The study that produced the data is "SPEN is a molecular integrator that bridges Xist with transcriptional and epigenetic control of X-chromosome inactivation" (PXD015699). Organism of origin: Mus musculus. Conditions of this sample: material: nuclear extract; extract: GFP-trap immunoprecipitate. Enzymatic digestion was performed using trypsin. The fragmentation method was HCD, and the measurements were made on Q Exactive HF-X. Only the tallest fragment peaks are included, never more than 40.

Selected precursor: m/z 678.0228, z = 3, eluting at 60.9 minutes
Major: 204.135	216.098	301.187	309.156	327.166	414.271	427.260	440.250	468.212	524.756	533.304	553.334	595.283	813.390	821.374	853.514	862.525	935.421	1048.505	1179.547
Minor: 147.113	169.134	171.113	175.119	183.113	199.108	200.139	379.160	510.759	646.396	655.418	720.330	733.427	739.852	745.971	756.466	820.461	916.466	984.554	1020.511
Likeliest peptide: SQIHEPENLMPTQIIPGK
Posterior probability: 0.99
Modified residues: none
Precursor mass error: +0.3 ppm
Bonds covered: 12 of 17
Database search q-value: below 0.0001
Protein: Lysine-specific demethylase 3A (Kdm3a, Q6PCM1)
Observed mass: 2031.047 Da
Residues whose order the peaks leave open: S1-Q2, I3-E5, P6-E7, Q13-I14
Ion assignments: 301.187: y3, 853.514: y8, 440.250: internal-PTQI, 935.421: b8, 595.283: b5, 1048.505: b9, 553.334: internal-PTQII, 327.166: internal-PTQ, 427.260: y8++, 1179.547: b10, 468.212: b8++, 524.756: b9++, 414.271: y4, 309.156: internal-PTQ-H2O, 216.098: b2, 821.374: b7, 204.135: y2, 147.113: y1, 756.466: y7, 1020.511: a9, 171.113: internal-PT-CO, 199.108: internal-PT, 984.554: y9, 655.418: y6